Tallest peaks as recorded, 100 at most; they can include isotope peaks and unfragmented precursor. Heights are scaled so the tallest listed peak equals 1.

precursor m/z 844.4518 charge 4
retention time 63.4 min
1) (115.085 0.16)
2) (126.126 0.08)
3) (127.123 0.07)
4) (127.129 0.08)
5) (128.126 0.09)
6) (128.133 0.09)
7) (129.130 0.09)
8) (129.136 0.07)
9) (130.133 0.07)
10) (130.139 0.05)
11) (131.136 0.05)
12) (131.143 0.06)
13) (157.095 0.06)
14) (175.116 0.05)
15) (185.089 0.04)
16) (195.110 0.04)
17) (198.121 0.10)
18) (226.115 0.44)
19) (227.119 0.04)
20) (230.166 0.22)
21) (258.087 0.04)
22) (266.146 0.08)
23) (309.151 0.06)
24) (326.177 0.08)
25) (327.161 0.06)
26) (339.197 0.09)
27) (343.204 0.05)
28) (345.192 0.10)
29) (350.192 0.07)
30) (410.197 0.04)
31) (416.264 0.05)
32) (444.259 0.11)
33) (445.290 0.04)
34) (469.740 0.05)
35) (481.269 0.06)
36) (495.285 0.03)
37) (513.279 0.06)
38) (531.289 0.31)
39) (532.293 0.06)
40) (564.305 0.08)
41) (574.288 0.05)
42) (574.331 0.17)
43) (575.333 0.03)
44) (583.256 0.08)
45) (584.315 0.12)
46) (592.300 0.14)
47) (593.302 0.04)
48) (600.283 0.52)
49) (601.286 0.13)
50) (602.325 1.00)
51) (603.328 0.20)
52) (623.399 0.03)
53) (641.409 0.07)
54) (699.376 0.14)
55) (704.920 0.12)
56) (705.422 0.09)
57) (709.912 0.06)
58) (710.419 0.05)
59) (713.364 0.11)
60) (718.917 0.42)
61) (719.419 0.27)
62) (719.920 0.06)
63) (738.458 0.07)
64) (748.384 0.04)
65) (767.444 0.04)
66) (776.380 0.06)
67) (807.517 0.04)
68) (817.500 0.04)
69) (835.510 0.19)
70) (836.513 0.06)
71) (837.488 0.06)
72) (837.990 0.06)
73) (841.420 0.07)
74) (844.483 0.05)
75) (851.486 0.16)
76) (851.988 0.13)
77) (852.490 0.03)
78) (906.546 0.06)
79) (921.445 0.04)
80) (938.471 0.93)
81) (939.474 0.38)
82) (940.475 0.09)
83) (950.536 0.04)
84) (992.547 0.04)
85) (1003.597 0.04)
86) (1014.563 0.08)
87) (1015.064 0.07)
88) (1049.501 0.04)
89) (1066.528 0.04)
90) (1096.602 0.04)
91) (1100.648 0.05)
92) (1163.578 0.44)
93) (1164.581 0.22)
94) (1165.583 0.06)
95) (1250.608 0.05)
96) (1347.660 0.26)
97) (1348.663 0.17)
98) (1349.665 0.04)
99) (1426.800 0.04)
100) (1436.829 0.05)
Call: (tmt)-DVSAPPPVSK(tmt)PPAPTQPSPQPQIPC(cam)PAR, 99%
PTMs: a TMT 6/10/11-plex tag on the N-terminus, a TMT 6/10/11-plex tag on K10 and carbamidomethylation on C25; Calculated mass: 3373.8222 Da; Error: -13.1 ppm; Bond coverage: 20 of 27; Protein: Pyruvate dehydrogenase protein X component, mitochondrial (Pdhx, Q8BKZ9); Taxon: Mus musculus; Residues whose order the peaks leave open: P6-V8, S9-K10, P12-A13, P14-T15, P24-C25, P26-A27
Ions assigned:
* 175.116 = y1
* 343.204 = y3
* 600.283 = y5
* 713.364 = y6
* 841.420 = y7
* 938.471 = y8
* 469.740 = y8^2
* 1066.528 = y9
* 1163.578 = y10
* 1250.608 = y11
* 1347.660 = y12
* 345.192 = b1
* 444.259 = b2
* 531.289 = b3
* 602.325 = b4
* 699.376 = b5
* 992.547 = b8
* 1436.829 = b10
* 718.917 = b10^2
* 767.444 = b11^2
* 851.486 = b13^2
* 950.536 = b15^2
* 1014.563 = b16^2
* 326.177 = y3-17
* 583.256 = y5-17
* 921.445 = y8-17
* 1049.501 = y9-17
* 513.279 = b3-18
* 584.315 = b4-18
* 709.912 = b10-18^2
* 416.264 = a2
* 574.331 = a4
* 157.095 = int PS-28
* 185.089 = int PS
* 195.110 = int PP
* 198.121 = int QP-28
* 226.115 = int QP
* 258.087 = int PC(cam)
* 266.146 = int APP
* 309.151 = int PTQ-18
* 327.161 = int PTQ
* 339.197 = int PQI
* 410.197 = int QPSP
* 445.290 = int SK(tmt)
* 564.305 = int PQPQI
* 592.300 = int PPAPTQ
* 623.399 = int K(tmt)PPA
* 641.409 = int PVSK(tmt)
* 738.458 = int PPVSK(tmt)
* 835.510 = int PPPVSK(tmt)
* 230.166 = cleaved tag
* 126.126 = reporter ion
* 127.123 = reporter ion
* 127.129 = reporter ion
* 128.126 = reporter ion
* 128.133 = reporter ion
* 129.130 = reporter ion
* 129.136 = reporter ion
* 130.133 = reporter ion
* 130.139 = reporter ion
* 131.136 = reporter ion
* 131.143 = reporter ion
* 227.119 = int QP 13C
* 532.293 = b3 13C
* 575.333 = a4 13C
* 593.302 = int PPAPTQ 13C
* 601.286 = y5 13C
* 603.328 = b4 13C
* 710.419 = b10-18^2 13C
* 719.419 = b10^2 13C
* 719.920 = b10^2 13C2
* 836.513 = int PPPVSK(tmt) 13C
* 851.988 = b13^2 13C
* 852.490 = b13^2 13C2
* 939.474 = y8 13C
* 940.475 = y8 13C2
* 1015.064 = b16^2 13C
* 1164.581 = y10 13C
* 1165.583 = y10 13C2
* 1348.663 = y12 13C
* 1349.665 = y12 13C2

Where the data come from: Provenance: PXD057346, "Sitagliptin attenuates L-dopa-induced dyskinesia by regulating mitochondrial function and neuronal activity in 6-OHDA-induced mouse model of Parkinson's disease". Derived from Mus musculus. Recorded for this sample: run type: fraction series; material: striatum; mixed conditions: vehicle + L-dopa and sitagliptin + L-dopa; fraction: fraction 05. The sample was digested using trypsin. Setup: Orbitrap Exploris 240, HCD.